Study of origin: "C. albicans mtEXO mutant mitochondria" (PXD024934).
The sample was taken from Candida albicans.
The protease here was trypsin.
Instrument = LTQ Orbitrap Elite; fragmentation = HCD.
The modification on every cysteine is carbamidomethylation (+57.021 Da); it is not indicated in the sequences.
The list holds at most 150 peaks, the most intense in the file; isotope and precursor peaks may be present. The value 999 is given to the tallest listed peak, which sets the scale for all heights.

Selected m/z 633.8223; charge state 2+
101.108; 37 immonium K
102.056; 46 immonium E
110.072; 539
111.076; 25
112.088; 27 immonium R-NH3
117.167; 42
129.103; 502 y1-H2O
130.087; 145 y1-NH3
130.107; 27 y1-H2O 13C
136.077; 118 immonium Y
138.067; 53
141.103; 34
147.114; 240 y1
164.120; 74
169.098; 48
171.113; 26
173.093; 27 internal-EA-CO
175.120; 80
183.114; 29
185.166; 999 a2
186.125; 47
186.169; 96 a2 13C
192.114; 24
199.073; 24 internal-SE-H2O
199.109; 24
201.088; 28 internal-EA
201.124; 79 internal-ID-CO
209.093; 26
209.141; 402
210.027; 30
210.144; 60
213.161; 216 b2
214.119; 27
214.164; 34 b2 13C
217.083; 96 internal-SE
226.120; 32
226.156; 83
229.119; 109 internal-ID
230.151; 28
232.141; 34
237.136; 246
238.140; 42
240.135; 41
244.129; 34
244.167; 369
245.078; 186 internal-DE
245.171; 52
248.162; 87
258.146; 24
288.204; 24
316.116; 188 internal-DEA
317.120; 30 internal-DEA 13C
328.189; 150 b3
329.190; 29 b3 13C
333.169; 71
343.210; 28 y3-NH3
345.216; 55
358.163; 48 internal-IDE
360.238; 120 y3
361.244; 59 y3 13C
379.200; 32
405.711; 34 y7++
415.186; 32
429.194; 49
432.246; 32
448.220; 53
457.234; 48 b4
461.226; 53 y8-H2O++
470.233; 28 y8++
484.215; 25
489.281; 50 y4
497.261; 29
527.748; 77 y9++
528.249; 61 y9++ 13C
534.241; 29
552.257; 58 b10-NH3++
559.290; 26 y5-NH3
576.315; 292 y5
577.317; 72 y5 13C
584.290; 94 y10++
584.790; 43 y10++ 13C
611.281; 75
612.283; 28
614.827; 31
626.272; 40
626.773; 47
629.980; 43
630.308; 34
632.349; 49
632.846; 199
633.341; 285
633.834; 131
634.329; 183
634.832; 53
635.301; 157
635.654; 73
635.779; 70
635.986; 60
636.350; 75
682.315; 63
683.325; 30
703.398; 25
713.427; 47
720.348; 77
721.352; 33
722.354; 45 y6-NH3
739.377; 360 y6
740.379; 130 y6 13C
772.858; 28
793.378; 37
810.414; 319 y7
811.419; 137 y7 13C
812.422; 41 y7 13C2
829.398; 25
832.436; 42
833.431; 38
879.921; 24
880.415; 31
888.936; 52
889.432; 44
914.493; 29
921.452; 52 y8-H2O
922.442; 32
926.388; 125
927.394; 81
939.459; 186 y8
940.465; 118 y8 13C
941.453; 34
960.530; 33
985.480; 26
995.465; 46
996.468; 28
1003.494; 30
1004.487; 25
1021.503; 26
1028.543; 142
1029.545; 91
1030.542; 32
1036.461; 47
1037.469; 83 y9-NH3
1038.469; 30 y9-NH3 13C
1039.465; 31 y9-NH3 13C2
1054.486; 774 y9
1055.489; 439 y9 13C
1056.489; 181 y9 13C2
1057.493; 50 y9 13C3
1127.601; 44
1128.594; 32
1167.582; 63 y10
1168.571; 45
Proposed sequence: VIDEAYSEGRK (0.99)
Modified residues: none; Intensity explained: 55%; Bonds covered: 9 of 10; From protein: Uncharacterized protein (CAALFM_C111200WA, A0A1D8PF42); Position in protein: 46-56; Species: Candida albicans; Precursor neutral mass: 1265.630 Da
Further peaks fit a co-eluting peptide: HVNNSPALSTPK, charge 2, m/z 632.84; its peaks: b2 237.136, y2 244.167, y3 345.216, y4 432.246, y7 713.427, b7 720.348, b8 833.431, y10 1028.543